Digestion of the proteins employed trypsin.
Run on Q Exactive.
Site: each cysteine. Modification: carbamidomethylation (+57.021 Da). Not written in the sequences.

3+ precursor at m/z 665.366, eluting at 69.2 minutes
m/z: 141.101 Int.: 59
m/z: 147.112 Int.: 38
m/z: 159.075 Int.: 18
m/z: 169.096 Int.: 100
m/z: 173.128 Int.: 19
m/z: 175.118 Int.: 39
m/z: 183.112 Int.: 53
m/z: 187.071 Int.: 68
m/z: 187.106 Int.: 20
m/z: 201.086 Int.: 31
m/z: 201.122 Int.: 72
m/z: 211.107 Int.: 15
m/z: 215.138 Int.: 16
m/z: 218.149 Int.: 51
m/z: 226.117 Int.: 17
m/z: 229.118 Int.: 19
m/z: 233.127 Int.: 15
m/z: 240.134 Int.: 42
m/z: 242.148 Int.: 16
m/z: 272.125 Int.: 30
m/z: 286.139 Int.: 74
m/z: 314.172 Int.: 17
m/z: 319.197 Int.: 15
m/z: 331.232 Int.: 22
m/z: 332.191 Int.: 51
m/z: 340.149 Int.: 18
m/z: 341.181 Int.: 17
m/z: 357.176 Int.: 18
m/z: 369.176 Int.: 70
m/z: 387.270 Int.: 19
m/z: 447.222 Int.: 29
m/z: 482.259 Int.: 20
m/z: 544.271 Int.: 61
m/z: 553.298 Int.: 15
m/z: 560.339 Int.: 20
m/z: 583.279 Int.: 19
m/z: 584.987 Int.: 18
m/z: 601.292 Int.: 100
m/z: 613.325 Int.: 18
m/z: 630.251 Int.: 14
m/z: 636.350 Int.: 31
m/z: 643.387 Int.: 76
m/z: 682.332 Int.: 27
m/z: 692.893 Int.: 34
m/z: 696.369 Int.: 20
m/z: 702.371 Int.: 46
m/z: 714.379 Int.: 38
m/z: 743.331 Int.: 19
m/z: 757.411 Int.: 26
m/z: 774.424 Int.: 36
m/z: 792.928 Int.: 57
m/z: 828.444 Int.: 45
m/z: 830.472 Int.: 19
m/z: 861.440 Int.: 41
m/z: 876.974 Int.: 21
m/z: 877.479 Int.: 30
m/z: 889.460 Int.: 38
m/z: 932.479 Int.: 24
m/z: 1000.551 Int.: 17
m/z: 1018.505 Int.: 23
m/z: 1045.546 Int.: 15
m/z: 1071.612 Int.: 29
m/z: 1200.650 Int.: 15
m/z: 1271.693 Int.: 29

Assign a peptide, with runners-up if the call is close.
AGIPAAEIAEAGLKGQADIAK
Match confidence: 99%
Other contenders: n/a

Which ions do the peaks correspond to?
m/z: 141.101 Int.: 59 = ?
m/z: 147.112 Int.: 38 = y1
m/z: 159.075 Int.: 18 = ?
m/z: 169.096 Int.: 100 = ?
m/z: 173.128 Int.: 19 = ?
m/z: 175.118 Int.: 39 = ?
m/z: 183.112 Int.: 53 = ?
m/z: 187.071 Int.: 68 = ?
m/z: 187.106 Int.: 20 = ?
m/z: 201.086 Int.: 31 = ?
m/z: 201.122 Int.: 72 = y2-NH3
m/z: 211.107 Int.: 15 = ?
m/z: 215.138 Int.: 16 = ?
m/z: 218.149 Int.: 51 = y2
m/z: 226.117 Int.: 17 = ?
m/z: 229.118 Int.: 19 = ?
m/z: 233.127 Int.: 15 = ?
m/z: 240.134 Int.: 42 = internal PAA
m/z: 242.148 Int.: 16 = b3
m/z: 272.125 Int.: 30 = internal AAE
m/z: 286.139 Int.: 74 = ?
m/z: 314.172 Int.: 17 = y6-H2O²⁺
m/z: 319.197 Int.: 15 = ?
m/z: 331.232 Int.: 22 = y3
m/z: 332.191 Int.: 51 = ?
m/z: 340.149 Int.: 18 = ?
m/z: 341.181 Int.: 17 = ?
m/z: 357.176 Int.: 18 = ?
m/z: 369.176 Int.: 70 = internal PAAE
m/z: 387.270 Int.: 19 = ?
m/z: 447.222 Int.: 29 = ?
m/z: 482.259 Int.: 20 = internal PAAEI
m/z: 544.271 Int.: 61 = ?
m/z: 553.298 Int.: 15 = internal PAAEIA
m/z: 560.339 Int.: 20 = ?
m/z: 583.279 Int.: 19 = ?
m/z: 584.987 Int.: 18 = y18³⁺
m/z: 601.292 Int.: 100 = ?
m/z: 613.325 Int.: 18 = ?
m/z: 630.251 Int.: 14 = ?
m/z: 636.350 Int.: 31 = y13²⁺
m/z: 643.387 Int.: 76 = ?
m/z: 682.332 Int.: 27 = ?
m/z: 692.893 Int.: 34 = y14²⁺
m/z: 696.369 Int.: 20 = ?
m/z: 702.371 Int.: 46 = y7
m/z: 714.379 Int.: 38 = ?
m/z: 743.331 Int.: 19 = ?
m/z: 757.411 Int.: 26 = y15²⁺
m/z: 774.424 Int.: 36 = ?
m/z: 792.928 Int.: 57 = y16²⁺
m/z: 828.444 Int.: 45 = y17²⁺
m/z: 830.472 Int.: 19 = y8
m/z: 861.440 Int.: 41 = ?
m/z: 876.974 Int.: 21 = y18²⁺
m/z: 877.479 Int.: 30 = y18²⁺+i
m/z: 889.460 Int.: 38 = ?
m/z: 932.479 Int.: 24 = ?
m/z: 1000.551 Int.: 17 = ?
m/z: 1018.505 Int.: 23 = ?
m/z: 1045.546 Int.: 15 = ?
m/z: 1071.612 Int.: 29 = y11
m/z: 1200.650 Int.: 15 = y12
m/z: 1271.693 Int.: 29 = y13